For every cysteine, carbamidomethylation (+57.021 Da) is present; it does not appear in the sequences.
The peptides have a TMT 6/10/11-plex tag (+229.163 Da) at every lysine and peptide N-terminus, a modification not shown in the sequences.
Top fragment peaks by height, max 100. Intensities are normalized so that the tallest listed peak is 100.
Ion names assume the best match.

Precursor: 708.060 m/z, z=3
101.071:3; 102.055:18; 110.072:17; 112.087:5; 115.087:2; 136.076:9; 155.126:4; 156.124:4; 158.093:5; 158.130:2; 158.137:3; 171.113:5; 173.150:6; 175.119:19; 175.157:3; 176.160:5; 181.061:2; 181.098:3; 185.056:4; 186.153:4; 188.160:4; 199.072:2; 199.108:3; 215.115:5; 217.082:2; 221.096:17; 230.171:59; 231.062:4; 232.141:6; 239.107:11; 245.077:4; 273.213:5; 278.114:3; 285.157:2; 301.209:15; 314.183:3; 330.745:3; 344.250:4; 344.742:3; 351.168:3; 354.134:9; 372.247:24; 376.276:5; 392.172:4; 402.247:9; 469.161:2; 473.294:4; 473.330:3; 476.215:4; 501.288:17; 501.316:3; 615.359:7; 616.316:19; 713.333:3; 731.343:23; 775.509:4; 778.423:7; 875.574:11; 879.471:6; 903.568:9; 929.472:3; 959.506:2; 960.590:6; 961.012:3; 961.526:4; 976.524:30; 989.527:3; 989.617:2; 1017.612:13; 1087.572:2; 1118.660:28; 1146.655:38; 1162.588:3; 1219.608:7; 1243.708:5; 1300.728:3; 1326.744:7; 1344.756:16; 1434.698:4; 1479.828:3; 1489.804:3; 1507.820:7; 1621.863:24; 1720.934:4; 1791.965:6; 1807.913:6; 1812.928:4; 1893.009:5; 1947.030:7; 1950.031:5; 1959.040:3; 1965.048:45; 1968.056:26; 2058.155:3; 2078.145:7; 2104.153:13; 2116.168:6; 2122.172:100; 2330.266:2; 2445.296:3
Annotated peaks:
  101.071 imm. Q
  102.055 imm. E
  112.087 imm. R-NH3
  136.076 imm. Y
  158.093 y(1)-NH3
  175.119 y(1)
  215.115 y(2)-NH3
  230.171 intact tag
  232.141 y(2)
  285.157 internal NVA
  314.183 y(3)-NH3
  344.742 b(2)^2
  402.247 y(4)
  476.215 internal PTYN
  501.316 y(5)
  615.359 y(6)
  775.509 b(3)
  778.423 y(7)
  875.574 a(4)
  879.471 y(8)
  903.568 b(4)
  959.506 y(9)-NH3
  960.590 b(5)
  976.524 y(9)
  989.617 a(6)
  1017.612 b(6)
  1118.660 a(7)
  1146.655 b(7)
  1162.588 y(11)
  1219.608 y(12)
  1243.708 b(8)
  1326.744 b(9)-H2O
  1344.756 b(9)
  1434.698 y(14)
  1479.828 a(10)
  1489.804 b(10)-H2O
  1507.820 b(10)
  1621.863 b(11)
  1720.934 b(12)
  1791.965 b(13)
  2122.172 precursor
Best hit: TKSQGGEPTYNVAVGR
Confidence in the match: 0.99
Chemical formula: C86[13C]8H154N24[15N]2O29; Monoisotopic mass: 2121.1584 Da; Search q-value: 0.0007; Protein: Profilin-2 (PFN2, P35080); Location: 90-105; Species: Homo sapiens; Residues whose order the peaks leave open: T1-K2

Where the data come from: The sample is from Homo sapiens. Experimental condition: strain: iPSC line with NKX2-1 GFP and SFTPC tdTomato reporters; material: iPSC-derived alveolar epithelial type 2 cells; genotype: doxycycline-inducible KRAS G12D in AAVS1; extract: whole proteome; tmt mix: doxycycline vs vehicle. Enzyme: trypsin. Spectrometer: Q Exactive HF-X. The peak lists were processed by MaxQuant, which moves fragments of known charge to their 1+ m/z.